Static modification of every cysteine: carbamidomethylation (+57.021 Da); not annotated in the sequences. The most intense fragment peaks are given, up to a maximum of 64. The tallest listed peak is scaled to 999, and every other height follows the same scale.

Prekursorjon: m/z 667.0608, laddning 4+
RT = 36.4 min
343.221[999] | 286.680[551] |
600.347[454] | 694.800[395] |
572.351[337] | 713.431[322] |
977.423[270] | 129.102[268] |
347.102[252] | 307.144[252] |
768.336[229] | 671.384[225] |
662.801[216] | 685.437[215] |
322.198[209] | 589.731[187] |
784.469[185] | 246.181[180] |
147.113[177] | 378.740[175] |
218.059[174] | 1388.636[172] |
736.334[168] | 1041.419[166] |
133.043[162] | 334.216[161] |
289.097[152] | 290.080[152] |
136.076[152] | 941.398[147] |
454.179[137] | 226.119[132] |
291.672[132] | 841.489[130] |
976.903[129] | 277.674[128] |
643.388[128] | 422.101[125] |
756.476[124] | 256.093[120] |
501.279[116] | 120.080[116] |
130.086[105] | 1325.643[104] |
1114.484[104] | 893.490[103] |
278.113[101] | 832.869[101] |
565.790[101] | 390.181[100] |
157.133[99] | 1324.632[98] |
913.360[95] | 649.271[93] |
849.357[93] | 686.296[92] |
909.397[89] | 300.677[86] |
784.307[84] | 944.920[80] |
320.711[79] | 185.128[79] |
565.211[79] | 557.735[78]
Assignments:
ion	m/z
y1 +K	147.113
y2 +C	307.144
y3 +M(ox)	454.179
y9^2+	589.731
y11^2+ +PL	694.800
y12^2+ +F	768.336
y16^2+	976.903
b4	501.279
b5 +V	600.347
b5^2+	300.677
b6 +L	713.431
b7 +A	784.469
b8 +G	841.489
b10^2+ +CE	565.790
y1-18	129.102
y1-17	130.086
y3-64	390.181
y4-18	565.211
y9-64^2+	557.735
y12-64^2+	736.334
b5-18^2+	291.672
a5	572.351
a6	685.437
a7	756.476
precursor-17^4+	662.801
int. AGC	289.097
int. GCE	347.102
immonium F	120.080
immonium C(cam)	133.043
Shortlist:
#1 RKESVLAGCEFPLHQENSEM(ox)CK [99%]
Modified residues: oxidation on M20; Error: +1.7 ppm; Matched intensity: 48%; Backbone bonds with an ion: 11 of 21; Source protein: Microsomal triglyceride transfer protein large subunit (MTTP, P55157); Observed mass: 2664.214 Da; Order taken from the database: R1-S4, C9-E10, P12-L13, H14-E19

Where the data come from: The analysed material came from Homo sapiens. The sample: clinical group: histologically normal; time: fetal; material: gut; extract: basic reversed-phase peptide fractionation; method: basic reversed-phase fractionation, LTQ Orbitrap Elite; fraction: 05. The proteins underwent trypsin digestion. Ions fragmented via HCD.